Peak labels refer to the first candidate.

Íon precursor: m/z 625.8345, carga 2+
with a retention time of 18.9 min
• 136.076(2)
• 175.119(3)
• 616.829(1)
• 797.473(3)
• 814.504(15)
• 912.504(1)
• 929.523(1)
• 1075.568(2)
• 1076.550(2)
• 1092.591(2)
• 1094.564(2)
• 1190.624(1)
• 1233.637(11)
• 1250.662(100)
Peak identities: {"136.08": "immonium Y", "175.12": "y1", "616.83": "precursor-H2O(2+)", "797.47": "y6-NH3", "814.50": "y6", "912.50": "y7-NH3", "929.52": "y7", "1075.57": "y8-NH3", "1076.55": "b9", "1092.59": "y8", "1250.66": "precursor"}
Possible peptides: {"SAYDQKNIRR": "90%"}
Formula: C52H87N19O17 | Theoretical neutral mass: 1249.6527 Da | Precursor mass error: +1.4 ppm | Bonds covered: 4 of 9 | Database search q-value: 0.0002 | Measured neutral mass: 1249.654 Da

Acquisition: The sample analysed here came from Homo sapiens. Recorded for this sample: extract: MHC class I immunoprecipitated peptides. The peptides went into the measurement without being digested by a protease. The peptides were measured on orbitrap.